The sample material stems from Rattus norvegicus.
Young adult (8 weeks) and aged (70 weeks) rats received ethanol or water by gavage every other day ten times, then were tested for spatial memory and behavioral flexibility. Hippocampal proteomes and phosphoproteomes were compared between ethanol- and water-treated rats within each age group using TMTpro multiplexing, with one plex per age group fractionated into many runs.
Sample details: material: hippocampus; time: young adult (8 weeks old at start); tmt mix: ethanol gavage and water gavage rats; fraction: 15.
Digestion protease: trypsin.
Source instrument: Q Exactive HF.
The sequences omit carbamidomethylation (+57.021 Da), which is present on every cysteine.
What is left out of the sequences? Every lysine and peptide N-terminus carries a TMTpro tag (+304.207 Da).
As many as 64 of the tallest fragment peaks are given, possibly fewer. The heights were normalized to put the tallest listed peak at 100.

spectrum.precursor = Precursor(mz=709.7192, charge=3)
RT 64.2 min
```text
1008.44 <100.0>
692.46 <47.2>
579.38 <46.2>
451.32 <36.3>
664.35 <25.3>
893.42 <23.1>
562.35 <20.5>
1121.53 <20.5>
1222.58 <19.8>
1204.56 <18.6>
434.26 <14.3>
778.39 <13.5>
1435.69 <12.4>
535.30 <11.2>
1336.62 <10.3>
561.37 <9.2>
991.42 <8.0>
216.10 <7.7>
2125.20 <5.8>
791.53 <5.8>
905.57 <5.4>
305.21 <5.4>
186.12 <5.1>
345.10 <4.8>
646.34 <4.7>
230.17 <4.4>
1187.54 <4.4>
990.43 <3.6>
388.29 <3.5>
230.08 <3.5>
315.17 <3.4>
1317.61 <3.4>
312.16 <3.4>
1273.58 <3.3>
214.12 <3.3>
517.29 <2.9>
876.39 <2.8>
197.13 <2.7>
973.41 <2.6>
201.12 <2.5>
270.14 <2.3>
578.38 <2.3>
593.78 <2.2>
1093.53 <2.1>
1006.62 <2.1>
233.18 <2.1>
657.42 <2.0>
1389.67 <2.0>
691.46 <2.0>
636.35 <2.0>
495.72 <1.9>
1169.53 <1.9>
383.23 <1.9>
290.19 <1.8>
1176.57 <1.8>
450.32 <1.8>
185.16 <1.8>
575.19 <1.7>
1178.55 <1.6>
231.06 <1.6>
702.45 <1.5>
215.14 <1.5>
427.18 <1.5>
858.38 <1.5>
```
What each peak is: {"451.32": "y1", "579.38": "y2", "290.19": "y2 2+", "692.46": "y3", "791.53": "y4", "905.57": "y5", "1006.62": "y6", "434.26": "b1", "535.30": "b2", "664.35": "b3", "778.39": "b4", "893.42": "b5", "1008.44": "b6", "1121.53": "b7", "1222.58": "b8", "1336.62": "b9", "1435.69": "b10", "561.37": "y2-H2O", "562.35": "y2-NH3", "517.29": "b2-H2O", "646.34": "b3-H2O", "876.39": "b5-NH3", "990.43": "b6-H2O", "991.42": "b6-NH3", "1204.56": "b8-H2O", "636.35": "a3", "1093.53": "a7", "186.12": "internal NV-CO", "197.13": "internal LT-H2O", "214.12": "internal NV", "215.14": "internal LT", "216.10": "internal TN", "230.08": "internal ND", "231.06": "internal DD", "315.17": "internal TNV", "345.10": "internal NDD", "305.21": "tag ion"}
Putative peptide: ETENDDLTNVIQK
Conf.: almost certain, 99%
Not ruled out: none in contention
Elemental formula: C78[13C]14H153N19[15N]4O33
Precursor mass error: +0.3 ppm
Intensity explained: 88%
Bond coverage: 12 of 12
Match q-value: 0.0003